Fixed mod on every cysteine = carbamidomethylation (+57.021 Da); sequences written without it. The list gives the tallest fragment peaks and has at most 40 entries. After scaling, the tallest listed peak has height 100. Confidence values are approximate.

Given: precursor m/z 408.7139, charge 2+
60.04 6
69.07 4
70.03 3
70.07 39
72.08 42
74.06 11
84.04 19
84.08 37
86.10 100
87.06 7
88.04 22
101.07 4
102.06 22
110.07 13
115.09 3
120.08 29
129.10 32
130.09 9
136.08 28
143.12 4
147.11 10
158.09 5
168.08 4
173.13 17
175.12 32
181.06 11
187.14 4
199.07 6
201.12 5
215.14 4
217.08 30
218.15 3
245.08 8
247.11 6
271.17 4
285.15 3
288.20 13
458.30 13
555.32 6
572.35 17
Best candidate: DENGLLR (0.85) or DENGIIR (0.10)
Modifications: none
Error: -0.6 ppm
Matched intensity: 47%
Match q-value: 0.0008
Annotation, assuming the first: 175.12 [y1]; 288.20 [y2]; 458.30 [y4]; 572.35 [y5]; 245.08 [b2]; 158.09 [y1-17]; 271.17 [y2-17]; 555.32 [y5-17]; 88.04 [a1]; 217.08 [a2]; 285.15 [internal NGL]; 84.04 [imm E-18]; 86.10 [imm L/I]; 87.06 [imm N]; 102.06 [imm E]

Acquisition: The sample was sourced from Phaeodactylum tricornutum. Recorded for this sample: material: cells. Enzymatic digestion was performed using trypsin. MS/MS acquired on Q Exactive Plus.